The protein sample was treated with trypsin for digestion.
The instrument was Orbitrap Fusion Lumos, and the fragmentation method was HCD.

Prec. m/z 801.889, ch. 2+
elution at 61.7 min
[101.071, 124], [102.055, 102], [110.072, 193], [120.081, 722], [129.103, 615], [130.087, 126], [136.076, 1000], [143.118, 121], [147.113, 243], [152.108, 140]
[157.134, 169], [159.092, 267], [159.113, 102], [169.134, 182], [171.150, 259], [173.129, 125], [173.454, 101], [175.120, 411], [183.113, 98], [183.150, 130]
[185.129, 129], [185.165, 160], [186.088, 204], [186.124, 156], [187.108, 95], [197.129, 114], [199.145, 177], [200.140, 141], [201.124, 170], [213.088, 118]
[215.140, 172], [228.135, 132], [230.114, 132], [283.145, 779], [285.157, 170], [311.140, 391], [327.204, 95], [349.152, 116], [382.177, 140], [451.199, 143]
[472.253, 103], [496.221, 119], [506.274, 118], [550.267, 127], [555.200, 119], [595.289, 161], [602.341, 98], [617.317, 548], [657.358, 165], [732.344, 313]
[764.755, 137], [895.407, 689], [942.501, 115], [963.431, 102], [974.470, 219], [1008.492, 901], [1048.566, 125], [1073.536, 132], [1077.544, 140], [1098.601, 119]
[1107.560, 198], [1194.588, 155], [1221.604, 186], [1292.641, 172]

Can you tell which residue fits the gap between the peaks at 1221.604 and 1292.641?
The gap comes to 71.037. The residue that fits is alanine (A), residue mass 71.037.

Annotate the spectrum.
y1+ +R 175.120, y5+ 617.317, y6+ +D 732.344, y7+ +Y 895.407, y8+ +L 1008.492, y9+ +V 1107.560, y10+ +N 1221.604, y11+ +A 1292.641, b2+ +FY 311.140, b3+ +A 382.177, b4+ +N 496.221, b5+ +V 595.289, a2+ 283.145, int AN 186.088, int ANV 285.157, int NVL 327.204, int YAN 349.152, immonium Q 101.071, immonium F 120.081, immonium Y 136.076, immonium W 159.092

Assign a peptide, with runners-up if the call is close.
FYANVLYDGAQWR (99%)

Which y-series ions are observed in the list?
y1, y5, y6, y7, y8, y9, y10 and y11.

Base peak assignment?
m/z: 136.076 | Ion: immonium Y | Description: the immonium ion of tyrosine

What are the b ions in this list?
b2, b3, b4 and b5.